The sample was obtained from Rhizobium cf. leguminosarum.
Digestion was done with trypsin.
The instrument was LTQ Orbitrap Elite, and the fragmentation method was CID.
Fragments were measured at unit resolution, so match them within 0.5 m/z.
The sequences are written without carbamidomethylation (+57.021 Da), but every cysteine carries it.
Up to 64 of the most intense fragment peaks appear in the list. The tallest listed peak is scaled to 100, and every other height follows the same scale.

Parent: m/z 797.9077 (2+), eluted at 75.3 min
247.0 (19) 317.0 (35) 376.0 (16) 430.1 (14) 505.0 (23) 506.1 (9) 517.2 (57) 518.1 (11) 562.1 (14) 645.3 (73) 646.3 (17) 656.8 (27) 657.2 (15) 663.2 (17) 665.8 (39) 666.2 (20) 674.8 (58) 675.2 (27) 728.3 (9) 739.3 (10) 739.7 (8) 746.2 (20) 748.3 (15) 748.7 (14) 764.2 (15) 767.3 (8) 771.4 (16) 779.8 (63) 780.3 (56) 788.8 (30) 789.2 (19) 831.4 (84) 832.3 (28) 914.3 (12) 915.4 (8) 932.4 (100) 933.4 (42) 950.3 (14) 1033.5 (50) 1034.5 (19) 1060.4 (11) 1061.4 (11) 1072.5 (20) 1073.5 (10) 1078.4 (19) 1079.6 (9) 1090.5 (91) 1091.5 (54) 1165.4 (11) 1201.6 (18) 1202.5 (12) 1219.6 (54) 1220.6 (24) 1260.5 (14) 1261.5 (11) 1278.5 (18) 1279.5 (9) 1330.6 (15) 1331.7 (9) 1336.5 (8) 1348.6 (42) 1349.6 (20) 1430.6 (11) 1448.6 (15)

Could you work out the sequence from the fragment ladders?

The precursor sits at m/z 797.9077 with charge 2+, so the neutral mass is 1593.801 Da.

Reading from the C-terminal end, the y series starts at water plus a proton (19.018):
y(n) 317.0: +298.0 = a stretch that the mass alone does not identify
y(n) 430.1: +113.1 = L/I
y(n) 517.2: +87.1 = S
y(n) 645.3: +128.1 = K/Q
y(n) 831.4: +186.1 = W
y(n) 932.4: +101.0 = T
y(n) 1033.5: +101.1 = T
y(n) 1090.5: +57.0 = G
y(n) 1219.6: +129.1 = E
y(n) 1348.6: +129.0 = E
Last y -> MH+ (whole peptide): 246.2 = possibly D + M, or F + V, or M(+15.99) + V

Start at 1.007 (a proton) and follow the b series from the N-terminus:
b2 247.0: +246.0 = possibly D + M, or F + V, or M(+15.99) + V
b3 376.0: +129.0 = E
b4 505.0: +129.0 = E
b5 562.1: +57.1 = G
b6 663.2: +101.1 = T
b7 764.2: +101.0 = T
b8 950.3: +186.1 = W
b9 1078.4: +128.1 = K/Q
b10 1165.4: +87.0 = S
b11 1278.5: +113.1 = L/I
b13 1448.6: +170.1 = possibly A + V, or G + L/I
MH+ - H2O - last b ion: 128.2 = K/Q

Result: (246.0 Da)EEGTTW(K/Q)SL(170.1 Da)(K/Q), incomplete where a mass is shown. Read L as L or I.

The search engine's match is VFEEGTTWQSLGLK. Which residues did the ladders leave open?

Gap 246.0 -> VF (246.137)
Gap 170.1 -> GL (170.106)
Calculated mass 1593.804 Da; observed 1593.801 Da.

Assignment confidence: high, 99%
Peak identities: y3 (317.0) | y4 (430.1) | y5 (517.2) | y6 (645.3) | y7 (831.4) | y8 (932.4) | y9 (1033.5) | y10 (1090.5) | y11 (1219.6) | y12 (1348.6) | y12^2 (674.8) | y13^2 (748.3) | b2 (247.0) | b3 (376.0) | b4 (505.0) | b5 (562.1) | b6 (663.2) | b7 (764.2) | b8 (950.3) | b9 (1078.4) | b10 (1165.4) | b11 (1278.5) | b13 (1448.6) | y12-H2O (1330.6) | b7-H2O (746.2) | b9-H2O (1060.4) | b11-H2O (1260.5) | b13-H2O (1430.6) | p-H2O^2 (788.8) | b4 M+1 (506.1) | y5 M+1 (518.1) | y6 M+1 (646.3) | y7 M+1 (832.3) | y8 M+1 (933.4) | y9 M+1 (1034.5) | b9 M+1 (1079.6) | y10 M+1 (1091.5) | y11 M+1 (1220.6) | b11 M+1 (1279.5) | y12-H2O M+1 (1331.7) | y12 M+1 (1349.6)